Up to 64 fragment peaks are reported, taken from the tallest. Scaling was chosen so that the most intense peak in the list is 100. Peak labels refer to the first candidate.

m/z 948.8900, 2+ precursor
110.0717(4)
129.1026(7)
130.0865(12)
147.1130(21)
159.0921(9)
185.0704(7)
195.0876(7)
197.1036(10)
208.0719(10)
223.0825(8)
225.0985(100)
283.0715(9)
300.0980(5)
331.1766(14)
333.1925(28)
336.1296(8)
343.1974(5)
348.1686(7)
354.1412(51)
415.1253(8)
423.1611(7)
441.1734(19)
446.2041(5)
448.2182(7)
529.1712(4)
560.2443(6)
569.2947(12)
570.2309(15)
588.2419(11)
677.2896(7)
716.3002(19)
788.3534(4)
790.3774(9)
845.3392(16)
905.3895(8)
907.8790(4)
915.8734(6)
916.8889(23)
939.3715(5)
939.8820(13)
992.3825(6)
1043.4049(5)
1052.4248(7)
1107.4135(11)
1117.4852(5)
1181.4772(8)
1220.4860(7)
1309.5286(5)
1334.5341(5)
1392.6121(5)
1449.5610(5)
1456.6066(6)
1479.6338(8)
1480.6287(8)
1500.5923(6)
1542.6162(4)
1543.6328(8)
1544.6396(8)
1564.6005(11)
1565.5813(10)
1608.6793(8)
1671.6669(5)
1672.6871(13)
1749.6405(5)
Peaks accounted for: y1 +K at 147.1130, y2 +W at 333.1925, y3 +D at 448.2182, y5 +ND at 677.2896, y6 +L at 790.3774, y7 +D at 905.3895, y8 +M[Oxidation] at 1052.4248, y9 +E at 1181.4772, y10 +Q at 1309.5286, y11 +F at 1456.6066, y12 +S at 1543.6328, y13 +E at 1672.6871, b2 +SH at 225.0985, b3 +E at 354.1412, b4 +S at 441.1734, b5 +F at 588.2419, b6 +Q at 716.3002, b7 +E at 845.3392, b8 +M[Oxidation] at 992.3825, b9 +D at 1107.4135, b10 +L at 1220.4860, b11 +N at 1334.5341, b12 +D at 1449.5610, b13 +D at 1564.6005, y1-H2O at 129.1026, y1-NH3 at 130.0865, y9-CH4SO at 1117.4852, y11-CH4SO at 1392.6121, y12-CH4SO at 1479.6338, y13-CH4SO at 1608.6793, b3-H2O at 336.1296, b4-H2O at 423.1611, b5-H2O at 570.2309, b9-CH4SO at 1043.4049, b13-CH4SO at 1500.5923, a2 at 197.1036, a5 at 560.2443, precursor-CH4SO++ at 916.8889, precursor-H2O++ at 939.8820, imm. H at 110.0717, imm. W at 159.0921, y12-CH4SO isotope at 1480.6287, y12 isotope at 1544.6396
Candidates, best first:
  SHESFQEM[Oxidation]DLNDDWK (prob. 0.99)
PTMs: oxidation on M8
Elemental formula: C80H113N21O31S
Intensity explained: 79%
Cleavages seen: 13 of 14
From protein: Peptidyl-prolyl cis-trans isomerase FKBP14 (FKBP14, Q9NWM8)
Position in protein: 140-154
Observed mass: 1895.765 Da
Order not fixed by the main ion series: S1-H2

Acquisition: The analysed material came from Homo sapiens. The proteins had been digested by trypsin. Fragmentation = HCD.